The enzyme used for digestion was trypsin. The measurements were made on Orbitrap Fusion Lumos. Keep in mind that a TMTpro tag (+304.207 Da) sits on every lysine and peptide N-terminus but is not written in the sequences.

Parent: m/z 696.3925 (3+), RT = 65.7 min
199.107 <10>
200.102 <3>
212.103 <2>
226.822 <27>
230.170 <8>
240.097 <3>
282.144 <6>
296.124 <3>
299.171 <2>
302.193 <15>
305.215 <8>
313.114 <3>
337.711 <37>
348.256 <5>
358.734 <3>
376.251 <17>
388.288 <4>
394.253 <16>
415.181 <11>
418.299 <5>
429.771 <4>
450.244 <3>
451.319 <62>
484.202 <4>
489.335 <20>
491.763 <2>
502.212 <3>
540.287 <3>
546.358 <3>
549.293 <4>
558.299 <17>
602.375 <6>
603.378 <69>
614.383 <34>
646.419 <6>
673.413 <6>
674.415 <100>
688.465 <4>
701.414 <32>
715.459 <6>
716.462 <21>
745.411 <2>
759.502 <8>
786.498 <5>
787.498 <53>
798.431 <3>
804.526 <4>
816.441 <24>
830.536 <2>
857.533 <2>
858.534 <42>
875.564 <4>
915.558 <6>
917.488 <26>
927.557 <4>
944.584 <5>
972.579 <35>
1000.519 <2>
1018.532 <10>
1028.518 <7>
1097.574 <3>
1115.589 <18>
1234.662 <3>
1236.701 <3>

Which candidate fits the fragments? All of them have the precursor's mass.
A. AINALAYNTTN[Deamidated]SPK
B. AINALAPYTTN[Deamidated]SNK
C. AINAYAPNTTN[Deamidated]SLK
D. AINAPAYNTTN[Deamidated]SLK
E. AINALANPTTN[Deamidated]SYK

Option E. How many b and y ions match? 8 for A, 7 for B, 5 for C, 5 for D and 15 for E.

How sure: very high, 99%
Fragment matches: PT internal = 199.11; NP internal = 212.10; INA internal = 299.17; cleaved tag = 305.22; a1 = 348.26; b1 = 376.25; PTTN[Deamidated] internal = 415.18; y5-H2O++ = 450.24; y1 = 451.32; b2 = 489.34; PTTN[Deamidated]S internal = 502.21; y7-H2O++ = 549.29; y7++ = 558.30; b3 = 603.38; y2 = 614.38; a4 = 646.42; b4 = 674.42; y3 = 701.41; a5 = 759.50; b5 = 787.50; y4-H2O = 798.43; y4 = 816.44; a6 = 830.54; b6 = 858.53; y5 = 917.49; a7 = 944.58; b7 = 972.58; y6-H2O = 1000.52; y6 = 1018.53; y7-H2O = 1097.57; y7 = 1115.59